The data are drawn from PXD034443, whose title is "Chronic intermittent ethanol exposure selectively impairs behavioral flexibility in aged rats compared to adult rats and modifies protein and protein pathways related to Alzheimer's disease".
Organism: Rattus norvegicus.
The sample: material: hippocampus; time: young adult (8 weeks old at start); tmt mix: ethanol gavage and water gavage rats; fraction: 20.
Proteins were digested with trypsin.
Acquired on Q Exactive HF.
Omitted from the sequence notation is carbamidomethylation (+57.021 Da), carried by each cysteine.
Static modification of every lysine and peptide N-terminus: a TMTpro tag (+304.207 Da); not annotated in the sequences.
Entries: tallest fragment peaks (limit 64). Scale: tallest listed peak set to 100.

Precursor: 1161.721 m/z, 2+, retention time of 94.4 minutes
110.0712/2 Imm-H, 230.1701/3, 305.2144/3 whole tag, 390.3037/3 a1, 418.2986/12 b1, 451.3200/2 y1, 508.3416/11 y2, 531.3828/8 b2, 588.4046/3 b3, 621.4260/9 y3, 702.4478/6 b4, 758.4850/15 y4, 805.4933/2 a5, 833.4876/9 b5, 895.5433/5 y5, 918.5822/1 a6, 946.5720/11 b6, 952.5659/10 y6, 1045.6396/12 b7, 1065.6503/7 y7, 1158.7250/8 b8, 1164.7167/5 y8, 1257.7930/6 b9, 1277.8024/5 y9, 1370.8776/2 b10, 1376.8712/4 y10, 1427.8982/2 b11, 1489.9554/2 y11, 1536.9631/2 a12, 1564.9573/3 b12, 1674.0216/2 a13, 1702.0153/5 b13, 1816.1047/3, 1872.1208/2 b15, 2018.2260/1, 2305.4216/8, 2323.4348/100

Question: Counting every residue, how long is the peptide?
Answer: The peptide has 16 residues.

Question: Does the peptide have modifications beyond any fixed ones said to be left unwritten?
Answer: The answer is no.

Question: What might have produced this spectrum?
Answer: LLGNMIVIVLGHHLGK (high)

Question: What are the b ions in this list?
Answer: b1, b2, b3, b4, b5, b6, b7, b8, b9, b10, b11, b12, b13 and b15.

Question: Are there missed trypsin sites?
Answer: No missed sites.

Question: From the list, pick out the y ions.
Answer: y1, y2, y3, y4, y5, y6, y7, y8, y9, y10 and y11.